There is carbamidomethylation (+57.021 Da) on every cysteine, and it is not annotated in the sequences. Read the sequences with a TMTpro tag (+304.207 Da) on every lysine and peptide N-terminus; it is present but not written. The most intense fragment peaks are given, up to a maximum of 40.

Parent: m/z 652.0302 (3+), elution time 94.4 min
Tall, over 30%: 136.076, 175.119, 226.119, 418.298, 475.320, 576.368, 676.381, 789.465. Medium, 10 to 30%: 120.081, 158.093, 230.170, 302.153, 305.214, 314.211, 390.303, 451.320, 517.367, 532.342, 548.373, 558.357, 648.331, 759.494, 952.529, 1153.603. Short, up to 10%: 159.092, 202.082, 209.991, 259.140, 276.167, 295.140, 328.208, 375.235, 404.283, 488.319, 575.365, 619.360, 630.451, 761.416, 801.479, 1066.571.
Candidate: LGTPQSNYLGMLVTR (prob. 0.99)
Mass error: +0.5 ppm; Share of listed intensity explained: 74%; Cleavages seen: 13 of 14; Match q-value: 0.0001; From protein: Peroxisomal acyl-coenzyme A oxidase 2 (Acox2, P97562); Residues: 283-297; Taxon: Rattus norvegicus; Order not fixed by the main ion series: P4-Q5
Assigned peaks:
136.076	immonium Y
158.093	y_1-17
175.119	y_1
202.082	int SN
226.119	int PQ
259.140	y_2-17
276.167	y_2
302.153	int LGM
305.214	whole tag
375.235	y_3
390.303	a_1
418.298	b_1
475.320	b_2
488.319	y_4
548.373	a_3
558.357	b_3-18
576.368	b_3
619.360	y_5
676.381	y_6
789.465	y_7
801.479	b_5
952.529	y_8
1066.571	y_9
1153.603	y_10
Looks chimeric with: LVLEVAQHLGESTVR, 3+, precursor 652.38. Ions: b_2 517.367, b_3 630.451, y_6 648.331, b_4 759.494, y_7 761.416

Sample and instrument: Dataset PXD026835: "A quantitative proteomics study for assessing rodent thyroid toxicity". Sample organism: Rattus norvegicus. The protein sample was treated with trypsin for digestion. Spectra were recorded on Q Exactive HF using HCD fragmentation.